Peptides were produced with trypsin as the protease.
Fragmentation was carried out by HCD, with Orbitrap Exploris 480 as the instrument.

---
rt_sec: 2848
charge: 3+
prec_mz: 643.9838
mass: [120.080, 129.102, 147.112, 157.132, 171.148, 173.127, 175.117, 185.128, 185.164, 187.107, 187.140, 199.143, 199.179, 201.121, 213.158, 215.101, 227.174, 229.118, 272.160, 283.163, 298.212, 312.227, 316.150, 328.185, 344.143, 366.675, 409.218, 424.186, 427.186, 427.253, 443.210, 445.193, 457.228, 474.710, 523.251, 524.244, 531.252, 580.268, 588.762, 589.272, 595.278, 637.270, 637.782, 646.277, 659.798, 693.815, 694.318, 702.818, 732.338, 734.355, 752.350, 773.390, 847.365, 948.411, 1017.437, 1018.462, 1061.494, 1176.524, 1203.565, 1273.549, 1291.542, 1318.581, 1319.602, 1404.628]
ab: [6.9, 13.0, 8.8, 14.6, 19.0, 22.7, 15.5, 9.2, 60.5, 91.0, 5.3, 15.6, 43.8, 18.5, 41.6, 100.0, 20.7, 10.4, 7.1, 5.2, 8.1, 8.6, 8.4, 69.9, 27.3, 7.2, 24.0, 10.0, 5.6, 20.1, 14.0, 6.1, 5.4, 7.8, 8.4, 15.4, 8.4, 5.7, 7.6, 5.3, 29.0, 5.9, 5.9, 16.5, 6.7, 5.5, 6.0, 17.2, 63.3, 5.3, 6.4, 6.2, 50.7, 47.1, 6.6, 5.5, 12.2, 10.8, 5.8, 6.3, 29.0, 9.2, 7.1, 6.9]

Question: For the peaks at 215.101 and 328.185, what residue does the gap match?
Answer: The step is 113.084; leucine or isoleucine (L/I) has residue mass 113.084 and matches it.

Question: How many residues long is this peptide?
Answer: It contains 17 residues.

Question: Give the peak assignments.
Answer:
  175.117 y1
  409.218 y3
  524.244 y4
  595.278 y5
  732.338 y6
  366.675 y6++
  847.365 y7
  424.186 y7++
  948.411 y8
  474.710 y8++
  1061.494 y9
  531.252 y9++
  1176.524 y10
  588.762 y10++
  1291.542 y11
  646.277 y11++
  1404.628 y12
  702.818 y12++
  752.350 y13++
  215.101 b2
  328.185 b3
  427.253 b4
  1273.549 y11-H2O
  637.270 y11-H2O++
  693.815 y12-H2O++
  187.107 a2
  171.148 int(VV-CO)
  185.164 int(VL-CO)
  199.143 int(VV)
  201.121 int(ID-CO)
  213.158 int(VL)
  229.118 int(ID)
  312.227 int(VLV)
  344.143 int(IDD)
  443.210 int(VIDD)
  445.193 int(DDLT)
  457.228 int(IDDL)
  694.318 y12-H2O++ 13C

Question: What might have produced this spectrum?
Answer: DVLVVIDDLTN[+0.9840]HADAYR, high

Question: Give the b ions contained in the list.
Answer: b2, b3 and b4.